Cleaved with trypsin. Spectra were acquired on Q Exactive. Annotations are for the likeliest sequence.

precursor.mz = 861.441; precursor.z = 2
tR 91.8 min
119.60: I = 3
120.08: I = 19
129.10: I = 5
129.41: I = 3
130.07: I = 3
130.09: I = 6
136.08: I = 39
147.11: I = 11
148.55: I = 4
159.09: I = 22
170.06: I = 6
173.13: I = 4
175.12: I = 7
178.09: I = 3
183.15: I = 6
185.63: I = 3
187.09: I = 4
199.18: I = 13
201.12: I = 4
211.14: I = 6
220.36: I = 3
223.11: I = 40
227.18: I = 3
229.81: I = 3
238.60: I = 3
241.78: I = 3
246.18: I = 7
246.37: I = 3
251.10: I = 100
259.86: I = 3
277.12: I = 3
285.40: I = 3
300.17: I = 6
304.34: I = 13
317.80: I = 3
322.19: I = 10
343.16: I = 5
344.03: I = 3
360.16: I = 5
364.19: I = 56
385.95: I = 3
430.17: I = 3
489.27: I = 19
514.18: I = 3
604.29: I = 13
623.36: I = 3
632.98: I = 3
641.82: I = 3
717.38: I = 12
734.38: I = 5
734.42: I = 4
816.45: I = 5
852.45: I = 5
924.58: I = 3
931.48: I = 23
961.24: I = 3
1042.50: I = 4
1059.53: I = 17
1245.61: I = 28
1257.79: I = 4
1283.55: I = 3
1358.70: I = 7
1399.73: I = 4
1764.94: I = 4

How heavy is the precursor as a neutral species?
The m/z less the proton mass (1.00728), all multiplied by 2, is 1720.867 Da.

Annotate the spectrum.
  147.11 y1 +K
  246.18 y2 +V
  489.27 y4 +NE
  604.29 y5 +D
  717.38 y6 +I
  816.45 y7 +V
  931.48 y8 +D
  1059.53 y9 +Q
  1245.61 y10 +W
  1358.70 y11 +I
  251.10 b2 +SY
  364.19 b3 +I
  129.10 y1-H2O
  130.09 y1-NH3
  1042.50 y9-NH3
  223.11 a2
  199.18 internal II-CO
  227.18 internal II
  300.17 internal IW
  343.16 internal QDV
  430.17 internal WQD
  136.08 Y immonium
  159.09 W immonium

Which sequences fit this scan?
SYIIWQDVIDNEVK (0.99)

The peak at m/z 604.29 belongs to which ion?
The identity of the m/z 604.29 peak is y5: the last 5 residues (DNEVK), charge 1+.

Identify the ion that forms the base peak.
The peak at m/z 251.10 is b2: the first 2 residues (SY), charge 1+.